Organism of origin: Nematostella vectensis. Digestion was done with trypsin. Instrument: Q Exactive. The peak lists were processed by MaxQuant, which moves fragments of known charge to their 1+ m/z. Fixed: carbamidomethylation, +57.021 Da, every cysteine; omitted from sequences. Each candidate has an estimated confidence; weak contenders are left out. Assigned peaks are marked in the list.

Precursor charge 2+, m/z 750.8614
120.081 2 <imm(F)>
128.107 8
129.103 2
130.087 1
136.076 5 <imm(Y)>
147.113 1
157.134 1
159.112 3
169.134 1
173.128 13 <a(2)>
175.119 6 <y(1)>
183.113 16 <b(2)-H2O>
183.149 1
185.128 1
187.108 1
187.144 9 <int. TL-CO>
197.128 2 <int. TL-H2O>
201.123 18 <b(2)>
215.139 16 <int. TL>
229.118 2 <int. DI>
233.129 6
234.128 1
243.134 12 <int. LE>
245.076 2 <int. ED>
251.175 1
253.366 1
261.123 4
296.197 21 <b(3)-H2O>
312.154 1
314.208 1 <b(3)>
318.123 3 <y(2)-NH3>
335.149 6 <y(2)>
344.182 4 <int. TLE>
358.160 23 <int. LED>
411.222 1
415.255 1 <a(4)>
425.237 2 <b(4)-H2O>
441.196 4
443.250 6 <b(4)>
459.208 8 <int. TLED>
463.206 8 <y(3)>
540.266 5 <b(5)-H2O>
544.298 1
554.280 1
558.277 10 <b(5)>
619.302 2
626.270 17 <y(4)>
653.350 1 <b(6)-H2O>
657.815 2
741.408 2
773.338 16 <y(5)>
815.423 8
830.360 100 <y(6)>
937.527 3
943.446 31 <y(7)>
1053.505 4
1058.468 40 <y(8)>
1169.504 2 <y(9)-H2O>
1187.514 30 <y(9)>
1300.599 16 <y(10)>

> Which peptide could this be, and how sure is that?
VTLEDIGFYQCR
Posterior probability: 99%

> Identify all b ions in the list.
b2, b3, b4 and b5.

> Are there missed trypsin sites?
No missed cleavages.

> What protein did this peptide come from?
Ig-like domain-containing protein (NEMVEDRAFT_v1g241044, A7RVU3), residues 99 to 110 (shared; other genes: 2).

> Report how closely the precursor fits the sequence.
Error in ppm: +0.3 (calculated m/z 750.8612).